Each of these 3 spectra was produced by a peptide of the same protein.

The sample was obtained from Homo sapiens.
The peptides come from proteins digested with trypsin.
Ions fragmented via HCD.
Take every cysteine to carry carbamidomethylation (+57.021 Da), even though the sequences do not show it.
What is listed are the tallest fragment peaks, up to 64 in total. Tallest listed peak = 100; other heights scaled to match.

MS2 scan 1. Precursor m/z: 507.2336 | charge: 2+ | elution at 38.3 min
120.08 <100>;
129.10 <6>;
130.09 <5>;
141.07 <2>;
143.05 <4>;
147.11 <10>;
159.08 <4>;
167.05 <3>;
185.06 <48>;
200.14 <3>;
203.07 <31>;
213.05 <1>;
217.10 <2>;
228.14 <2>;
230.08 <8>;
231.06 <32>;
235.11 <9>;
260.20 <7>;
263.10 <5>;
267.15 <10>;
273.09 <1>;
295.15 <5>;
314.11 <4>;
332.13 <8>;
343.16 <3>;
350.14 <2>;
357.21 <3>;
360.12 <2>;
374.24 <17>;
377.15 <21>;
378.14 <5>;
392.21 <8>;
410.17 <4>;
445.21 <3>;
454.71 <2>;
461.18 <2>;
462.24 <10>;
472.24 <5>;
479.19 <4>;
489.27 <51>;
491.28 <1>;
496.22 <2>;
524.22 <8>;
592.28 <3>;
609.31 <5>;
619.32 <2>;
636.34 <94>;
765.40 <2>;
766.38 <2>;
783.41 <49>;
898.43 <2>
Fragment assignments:
147.11 y1
260.20 y2
374.24 y3
489.27 y4
636.34 y5
783.41 y6
392.21 y6^2+
898.43 y7
231.06 b2
129.10 y1-18
130.09 y1-17
357.21 y3-17
472.24 y4-17
619.32 y5-17
765.40 y6-18
766.38 y6-17
213.05 b2-18
360.12 b3-18
203.07 a2
350.14 a3
200.14 int. NI-28
228.14 int. NI
230.08 int. DN
235.11 int. DF-28
263.10 int. DF
267.15 int. FF-28
295.15 int. FF
343.16 int. DNI
377.15 int. FDN
410.17 int. DFF
524.22 int. FFDN
120.08 imm. F
Peptide matches:
* DDFFDNIK | confident, 99%

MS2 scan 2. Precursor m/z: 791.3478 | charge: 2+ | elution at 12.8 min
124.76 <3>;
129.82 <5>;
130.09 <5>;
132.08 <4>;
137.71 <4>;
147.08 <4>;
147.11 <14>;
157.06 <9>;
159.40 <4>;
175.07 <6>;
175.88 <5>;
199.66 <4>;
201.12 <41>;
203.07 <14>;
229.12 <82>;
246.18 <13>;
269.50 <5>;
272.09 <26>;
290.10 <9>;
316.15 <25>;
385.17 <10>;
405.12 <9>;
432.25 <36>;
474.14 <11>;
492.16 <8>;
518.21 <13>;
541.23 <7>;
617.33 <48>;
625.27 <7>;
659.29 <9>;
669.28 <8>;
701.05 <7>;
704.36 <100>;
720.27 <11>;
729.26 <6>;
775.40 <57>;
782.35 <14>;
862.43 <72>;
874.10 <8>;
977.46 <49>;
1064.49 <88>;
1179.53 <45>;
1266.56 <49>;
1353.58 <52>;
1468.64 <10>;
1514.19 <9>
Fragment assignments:
147.11 y1
246.18 y2
432.25 y4
617.33 y6
704.36 y7
775.40 y8
862.43 y9
977.46 y10
1064.49 y11
1179.53 y12
1266.56 y13
1353.58 y14
229.12 b2
316.15 b3
518.21 b5
720.27 b7
130.09 y1-17
625.27 y13-17^2+
385.17 b4-18
201.12 a2
782.35 precursor-18^2+
147.08 int. SS-28
157.06 int. SS-18
175.07 int. SS
203.07 int. DS
272.09 int. DSS-18
290.10 int. DSS
Peptide matches:
* LDSSDSDSASGQGQ(deam)VK | confident, 98%

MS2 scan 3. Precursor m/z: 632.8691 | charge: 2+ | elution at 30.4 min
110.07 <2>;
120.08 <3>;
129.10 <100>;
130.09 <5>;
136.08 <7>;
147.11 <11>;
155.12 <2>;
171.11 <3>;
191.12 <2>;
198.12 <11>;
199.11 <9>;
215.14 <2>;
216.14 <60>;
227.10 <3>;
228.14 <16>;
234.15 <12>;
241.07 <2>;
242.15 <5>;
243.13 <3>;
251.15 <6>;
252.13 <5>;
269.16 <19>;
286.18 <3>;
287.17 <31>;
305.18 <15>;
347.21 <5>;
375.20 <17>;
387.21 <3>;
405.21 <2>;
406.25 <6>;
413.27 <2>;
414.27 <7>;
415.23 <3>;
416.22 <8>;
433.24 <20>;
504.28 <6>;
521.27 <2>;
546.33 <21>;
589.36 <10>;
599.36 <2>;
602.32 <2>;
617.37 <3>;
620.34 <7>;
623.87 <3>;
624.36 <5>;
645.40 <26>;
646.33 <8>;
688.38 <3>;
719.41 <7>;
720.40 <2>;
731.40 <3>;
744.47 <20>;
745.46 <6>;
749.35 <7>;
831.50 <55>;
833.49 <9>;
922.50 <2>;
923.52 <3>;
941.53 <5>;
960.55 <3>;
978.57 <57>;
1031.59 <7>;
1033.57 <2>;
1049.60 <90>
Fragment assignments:
147.11 y1
234.15 y2
305.18 y3
433.24 y4
546.33 y5
645.40 y6
744.47 y7
831.50 y8
978.57 y9
1049.60 y10
589.36 y11^2+
216.14 b2
287.17 b3
521.27 b5
620.34 b6
719.41 b7
960.55 b9
1031.59 b10
129.10 y1-18
130.09 y1-17
415.23 y4-18
416.22 y4-17
198.12 b2-18
199.11 b2-17
269.16 b3-18
623.87 precursor-18^2+
242.15 int. IQ
286.18 int. SVV
405.21 int. AFSV
120.08 imm. F
Peptide matches:
* SKAFSVVIQASK | confident, 99%

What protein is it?
snRNA-activating protein complex subunit 1 (SNAPC1, Q16533).

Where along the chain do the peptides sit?
DDFFDNIK (210-217), SKAFSVVIQASK (267-278), LDSSDSDSASGQGQVK (287-302).

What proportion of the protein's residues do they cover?
The sequence coverage is 36 of 368 residues, equal to 10%.